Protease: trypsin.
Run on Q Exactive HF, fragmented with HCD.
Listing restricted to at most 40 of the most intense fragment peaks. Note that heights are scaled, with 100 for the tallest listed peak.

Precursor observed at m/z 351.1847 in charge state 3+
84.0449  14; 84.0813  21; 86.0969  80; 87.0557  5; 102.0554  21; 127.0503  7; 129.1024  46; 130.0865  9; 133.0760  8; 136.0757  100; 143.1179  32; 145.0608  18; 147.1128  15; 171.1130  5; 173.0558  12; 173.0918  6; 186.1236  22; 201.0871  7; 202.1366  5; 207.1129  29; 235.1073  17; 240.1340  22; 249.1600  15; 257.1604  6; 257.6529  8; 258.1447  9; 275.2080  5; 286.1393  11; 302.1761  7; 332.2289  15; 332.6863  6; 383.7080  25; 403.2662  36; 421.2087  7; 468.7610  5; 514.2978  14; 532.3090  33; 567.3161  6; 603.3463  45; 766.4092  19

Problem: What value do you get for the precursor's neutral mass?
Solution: With 1.00728 as the proton mass, (m/z − 1.00728) × 3 = 1050.532 Da.

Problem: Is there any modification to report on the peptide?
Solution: Yes, this peptide has deamidation on N1.

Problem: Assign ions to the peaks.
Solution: immonium E-H2O 84.0449, immonium K-NH3 84.0813, immonium L/I 86.0969, immonium E 102.0554, y1-H2O 129.1024, y1-NH3 130.0865, immonium Y 136.0757, GL-CO internal 143.1179, a2 145.0608, y1 147.1128, GL internal 171.1130, b2 173.0558, AE-CO internal 173.0918, GK internal 186.1236, AE internal 201.0871, y4(2+) 202.1366, YA-CO internal 207.1129, YA internal 235.1073, AGK internal 257.1604, y5-H2O(2+) 257.6529, a3 258.1447, y2 275.2080, b3 286.1393, y6(2+) 302.1761, y3 332.2289, y7(2+) 383.7080, y4 403.2662, y9(2+) 468.7610, y5-H2O 514.2978, y5 532.3090, y6 603.3463, y7 766.4092

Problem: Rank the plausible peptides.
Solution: N[+0.9840]GLYAEAGKK
Probability: 0.99
Not ruled out: nothing close

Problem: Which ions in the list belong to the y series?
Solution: y1, y2, y3, y4, y5, y6, y7 and y9.

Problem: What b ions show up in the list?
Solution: b2 and b3.